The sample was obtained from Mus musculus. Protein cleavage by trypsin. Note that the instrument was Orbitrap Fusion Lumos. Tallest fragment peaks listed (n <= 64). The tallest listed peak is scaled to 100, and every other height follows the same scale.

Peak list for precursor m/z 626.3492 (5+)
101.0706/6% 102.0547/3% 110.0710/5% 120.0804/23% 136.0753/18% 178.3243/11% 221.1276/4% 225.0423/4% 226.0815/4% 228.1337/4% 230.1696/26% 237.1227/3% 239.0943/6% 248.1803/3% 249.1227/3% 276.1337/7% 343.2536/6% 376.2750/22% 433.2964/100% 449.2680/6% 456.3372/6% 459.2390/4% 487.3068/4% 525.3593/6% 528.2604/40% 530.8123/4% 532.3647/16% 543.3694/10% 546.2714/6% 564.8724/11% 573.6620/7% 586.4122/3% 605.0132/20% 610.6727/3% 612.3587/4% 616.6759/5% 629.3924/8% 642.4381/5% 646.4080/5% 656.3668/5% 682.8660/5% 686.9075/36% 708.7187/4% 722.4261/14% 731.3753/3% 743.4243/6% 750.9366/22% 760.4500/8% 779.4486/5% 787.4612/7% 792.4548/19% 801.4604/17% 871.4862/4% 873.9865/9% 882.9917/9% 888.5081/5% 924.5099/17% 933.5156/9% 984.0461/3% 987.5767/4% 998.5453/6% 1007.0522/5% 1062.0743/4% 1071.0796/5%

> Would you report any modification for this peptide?
Yes, the peptide bears a TMT 6/10/11-plex tag on the N-terminus, a TMT 6/10/11-plex tag on K6 and a TMT 6/10/11-plex tag on K22.

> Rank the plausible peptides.
[TMT6plex]-ILSVEK[TMT6plex]EDAGTYTFQVQNNVGK[TMT6plex] - near certain, 99%

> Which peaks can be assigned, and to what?
m/z 101.0706: imm(Q)
m/z 102.0547: imm(E)
m/z 120.0804: imm(F)
m/z 136.0753: imm(Y)
m/z 221.1276: internal TF-CO
m/z 228.1337: internal QV
m/z 230.1696: cleaved tag
m/z 249.1227: internal TF
m/z 276.1337: internal FQ
m/z 343.2536: b1
m/z 376.2750: y1
m/z 433.2964: y2
m/z 456.3372: b2
m/z 487.3068: internal EK[TMT6plex]
m/z 525.3593: b3-H2O
m/z 532.3647: y3
m/z 543.3694: b3
m/z 564.8724: b6²⁺
m/z 629.3924: b7²⁺
m/z 642.4381: b4
m/z 646.4080: y4
m/z 686.9075: b8²⁺
m/z 722.4261: b9²⁺
m/z 731.3753: internal EK[TMT6plex]ED
m/z 743.4243: y5-NH3
m/z 750.9366: b10²⁺
m/z 760.4500: y5
m/z 792.4548: b11-H2O²⁺
m/z 801.4604: b11²⁺
m/z 871.4862: y6-NH3
m/z 873.9865: b12-H2O²⁺
m/z 882.9917: b12²⁺
m/z 888.5081: y6
m/z 924.5099: b13-H2O²⁺
m/z 933.5156: b13²⁺
m/z 987.5767: y7
m/z 998.5453: b14-NH3²⁺
m/z 1007.0522: b14²⁺
m/z 1062.0743: b15-H2O²⁺
m/z 1071.0796: b15²⁺